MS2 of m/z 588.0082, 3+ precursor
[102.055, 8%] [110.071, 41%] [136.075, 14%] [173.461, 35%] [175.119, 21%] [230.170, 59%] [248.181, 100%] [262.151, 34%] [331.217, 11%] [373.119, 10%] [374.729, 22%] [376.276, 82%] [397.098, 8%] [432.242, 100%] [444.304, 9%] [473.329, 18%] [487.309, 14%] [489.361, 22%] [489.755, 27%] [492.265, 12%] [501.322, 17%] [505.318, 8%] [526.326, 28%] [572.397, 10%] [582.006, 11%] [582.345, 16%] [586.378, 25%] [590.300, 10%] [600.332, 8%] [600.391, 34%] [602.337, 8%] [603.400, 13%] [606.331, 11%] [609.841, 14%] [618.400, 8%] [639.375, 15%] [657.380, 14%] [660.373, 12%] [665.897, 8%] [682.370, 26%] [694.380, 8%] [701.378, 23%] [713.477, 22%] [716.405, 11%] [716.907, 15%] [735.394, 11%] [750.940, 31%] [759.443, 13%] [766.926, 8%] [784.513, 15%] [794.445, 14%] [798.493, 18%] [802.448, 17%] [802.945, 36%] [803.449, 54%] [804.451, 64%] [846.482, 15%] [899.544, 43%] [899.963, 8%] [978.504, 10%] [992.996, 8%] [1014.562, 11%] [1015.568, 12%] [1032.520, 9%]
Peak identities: 175.12 is y1 +R, 262.15 is y2 +S, 374.73 is y4^2 +K[TMT6plex]E, 432.24 is y5^2 +D, 978.50 is y6 +N[Deamidated], 489.76 is y6^2, 716.41 is y11^2, 331.22 is b1 +[TMT6plex]-T, 444.30 is b2 +L, 501.32 is b3 +G, 600.39 is b4 +V, 713.48 is b5 +I, 784.51 is b6 +A, 899.54 is b7 +N[Deamidated], 1014.56 is b8 +D, 750.94 is b10^2 +K[TMT6plex]E, 794.45 is b11^2 +S, 1032.52 is y7-NH3, 473.33 is a3, 572.40 is a4, 582.01 is precursor-H2O^3, 602.34 is int. DK[TMT6plex]E, 102.06 is imm E, 230.17 is whole tag, 582.35 is precursor-H2O^3 iso1, 716.91 is y11^2 iso1, 1015.57 is b8 iso1
Best hit: [TMT6plex]-TLGVIAN[Deamidated]DK[TMT6plex]ESR [almost certain, 99%]
Calculated mass: 1761.0038 Da
Bond coverage: 10 of 11
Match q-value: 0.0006
Protein match: Armadillo repeat-containing protein 3 (ARMC3, Q5W041)
Protein positions: 214-225
Protein's organism: Homo sapiens
Precursor neutral mass: 1761.003 Da
Stretches of unproven order: K9-E10

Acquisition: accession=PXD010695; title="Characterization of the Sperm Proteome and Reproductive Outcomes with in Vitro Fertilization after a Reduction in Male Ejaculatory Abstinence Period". In terms of species, the sample is from Homo sapiens. Conditions of this sample: material: sperm from semen; clinical group: normal. enzyme=trypsin. The instrument was Orbitrap Fusion, and the fragmentation method was HCD.